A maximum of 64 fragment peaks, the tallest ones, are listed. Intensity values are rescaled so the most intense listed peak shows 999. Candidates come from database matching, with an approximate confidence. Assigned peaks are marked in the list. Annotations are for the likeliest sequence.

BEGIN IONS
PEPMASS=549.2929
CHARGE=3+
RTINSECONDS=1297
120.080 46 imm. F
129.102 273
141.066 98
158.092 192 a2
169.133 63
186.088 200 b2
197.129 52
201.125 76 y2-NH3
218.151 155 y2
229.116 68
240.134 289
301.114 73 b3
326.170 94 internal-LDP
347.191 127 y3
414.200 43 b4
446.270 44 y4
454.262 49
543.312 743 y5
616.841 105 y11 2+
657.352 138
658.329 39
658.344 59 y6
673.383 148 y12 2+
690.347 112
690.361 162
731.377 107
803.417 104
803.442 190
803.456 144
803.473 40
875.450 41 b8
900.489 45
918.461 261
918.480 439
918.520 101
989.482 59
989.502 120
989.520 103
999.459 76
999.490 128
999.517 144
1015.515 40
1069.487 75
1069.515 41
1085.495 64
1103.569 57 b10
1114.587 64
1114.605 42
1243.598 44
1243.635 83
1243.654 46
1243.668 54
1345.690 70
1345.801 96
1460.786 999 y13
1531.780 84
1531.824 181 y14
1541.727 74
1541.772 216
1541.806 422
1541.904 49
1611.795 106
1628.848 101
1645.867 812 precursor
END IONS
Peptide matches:
1. NADLFRGTLDPVEKA [99%]
Molecular formula: C72H116N20O24
Precursor error: +5.9 ppm
From protein: Heat shock cognate 71 kDa protein (HSPA8, P11142)
Organism: Homo sapiens

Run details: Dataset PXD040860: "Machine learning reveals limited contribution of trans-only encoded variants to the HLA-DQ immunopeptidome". Taxon: Homo sapiens. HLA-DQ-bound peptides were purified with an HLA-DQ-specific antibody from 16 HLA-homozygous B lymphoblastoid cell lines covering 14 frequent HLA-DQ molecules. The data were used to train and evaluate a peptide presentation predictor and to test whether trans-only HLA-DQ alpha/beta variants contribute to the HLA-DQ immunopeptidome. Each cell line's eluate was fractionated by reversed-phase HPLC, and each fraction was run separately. Sample conditions: run type: fraction series; strain: IHW09063; material: HLA-homozygous B lymphoblastoid cells; medium: RPMI with 15% fetal bovine serum and sodium pyruvate; extract: HLA-DQ-bound peptides (SPVL3 antibody affinity eluate); fraction: RP-HPLC fraction 21. The peptides went into the measurement without being digested by a protease. Spectra from TripleTOF 5600.